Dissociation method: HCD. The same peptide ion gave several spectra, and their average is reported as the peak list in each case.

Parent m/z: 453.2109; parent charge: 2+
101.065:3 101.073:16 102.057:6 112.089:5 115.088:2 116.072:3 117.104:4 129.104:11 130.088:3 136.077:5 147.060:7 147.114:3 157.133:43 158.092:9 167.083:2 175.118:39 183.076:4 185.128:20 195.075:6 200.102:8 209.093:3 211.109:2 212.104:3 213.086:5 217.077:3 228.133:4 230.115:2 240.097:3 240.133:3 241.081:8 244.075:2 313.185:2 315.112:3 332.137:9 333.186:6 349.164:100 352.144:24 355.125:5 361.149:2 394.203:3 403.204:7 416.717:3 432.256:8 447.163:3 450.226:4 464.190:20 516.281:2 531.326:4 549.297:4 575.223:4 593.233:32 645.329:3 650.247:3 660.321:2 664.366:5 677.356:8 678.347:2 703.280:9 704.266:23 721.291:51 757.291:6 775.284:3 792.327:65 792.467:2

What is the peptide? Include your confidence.
* IAQEDC[Propionamide]R [almost certain]

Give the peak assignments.
y(1) +R = 175.12, y(2) +C[Propionamide] = 349.16, y(3) +D = 464.19, y(4) +E = 593.23, y(5) +Q = 721.29, y(5)²⁺ = 361.15, y(6) +A = 792.33, b(2) +IA = 185.13, b(3) +Q = 313.19, y(1)-NH3 = 158.09, y(2)-NH3 = 332.14, y(3)-NH3 = 447.16, y(4)-H2O = 575.22, y(5)-H2O = 703.28, y(5)-NH3 = 704.27, y(5)-H2O²⁺ = 352.14, a(2) = 157.13, int. AQ = 200.10, Q immonium = 101.07, E immonium = 102.06, R-NH3 immonium = 112.09